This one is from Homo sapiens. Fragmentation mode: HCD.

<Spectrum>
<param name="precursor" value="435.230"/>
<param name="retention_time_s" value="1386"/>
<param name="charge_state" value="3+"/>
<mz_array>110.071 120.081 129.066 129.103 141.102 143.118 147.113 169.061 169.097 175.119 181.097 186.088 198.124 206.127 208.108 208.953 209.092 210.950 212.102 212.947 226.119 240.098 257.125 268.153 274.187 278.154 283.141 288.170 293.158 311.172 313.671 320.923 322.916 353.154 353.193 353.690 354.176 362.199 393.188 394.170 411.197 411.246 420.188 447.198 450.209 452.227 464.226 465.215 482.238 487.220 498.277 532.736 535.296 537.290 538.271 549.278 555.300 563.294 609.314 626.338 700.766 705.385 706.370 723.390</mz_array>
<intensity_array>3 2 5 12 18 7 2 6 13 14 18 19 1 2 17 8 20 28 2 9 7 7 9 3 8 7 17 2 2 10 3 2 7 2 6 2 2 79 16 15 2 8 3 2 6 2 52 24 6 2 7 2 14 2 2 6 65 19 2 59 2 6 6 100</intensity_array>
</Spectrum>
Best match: QPGQAVPAGSHVR
Est. probability: 90%
Modifications: none
Calculated mass: 1302.6793 Da
Backbone bonds with an ion: 11 of 12
Assigned peaks:
mz,ion
175.119,y1
274.187,y2
411.246,y3
206.127,y3^2+
498.277,y4
555.300,y5
278.154,y5^2+
626.338,y6
313.671,y6^2+
723.390,y7
362.199,y7^2+
226.119,b2
283.141,b3
411.197,b4
482.238,b5
537.290,y5-H2O
538.271,y5-NH3
609.314,y6-NH3
705.385,y7-H2O
353.193,y7-H2O^2+
208.108,b2-H2O
209.092,b2-NH3
393.188,b4-H2O
394.170,b4-NH3
464.226,b5-H2O
563.294,b6-H2O
198.124,a2
129.066,internal AG
141.102,internal PA-CO
169.097,internal PA
186.088,internal GQ
257.125,internal GQA
353.154,internal AGSH
354.176,internal PGQA
450.209,internal PAGSH
549.278,internal PAGSHV
110.071,Imm-H